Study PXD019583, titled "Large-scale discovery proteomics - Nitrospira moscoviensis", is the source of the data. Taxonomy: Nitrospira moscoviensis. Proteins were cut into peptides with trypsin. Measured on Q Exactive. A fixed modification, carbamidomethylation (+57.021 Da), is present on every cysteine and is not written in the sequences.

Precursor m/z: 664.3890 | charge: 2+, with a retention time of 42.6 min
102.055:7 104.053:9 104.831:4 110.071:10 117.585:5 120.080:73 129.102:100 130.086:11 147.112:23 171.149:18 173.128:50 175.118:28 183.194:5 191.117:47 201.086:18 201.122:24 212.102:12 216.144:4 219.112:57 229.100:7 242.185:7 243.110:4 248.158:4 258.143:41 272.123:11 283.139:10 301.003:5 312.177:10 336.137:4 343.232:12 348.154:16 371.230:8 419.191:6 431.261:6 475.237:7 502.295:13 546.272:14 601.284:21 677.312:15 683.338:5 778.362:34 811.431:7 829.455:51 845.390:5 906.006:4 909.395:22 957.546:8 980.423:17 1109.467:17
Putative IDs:
  SIGLKPMVAGNLK (firm, 99%)
Modified residues: none
Elemental formula: C59H106N16O16S
Monoisotopic mass: 1326.7693 Da
Share of listed intensity explained: 41%
Backbone bonds with an ion: 7 of 12
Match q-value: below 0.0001
From protein: Oxidoreductase domain protein (NITMOv2_3407, A0A0K2GG17)
Position in protein: 174-186
Measured neutral mass: 1326.763 Da
Assignments: 104.053 [Imm-M]; 129.102 [y1-18]; 130.086 [y1-17]; 147.112 [y1]; 173.128 [a2]; 201.122 [b2]; 242.185 [y2-18]; 243.110 [internal-AGN]; 258.143 [b3]; 343.232 [a4]; 371.230 [b4]; 431.261 [y4]; 502.295 [y5]; 829.455 [y8]; 957.546 [y9]
Likely interfering peptide: FAEAMTMAYHR, charge 2, m/z 664.30; its peaks: 175.118 [y1]; 219.112 [b2]; 312.177 [y2]; 348.154 [b3]; 419.191 [b4]; 475.237 [y3]; 546.272 [y4]; 677.312 [y5]; 778.362 [y6]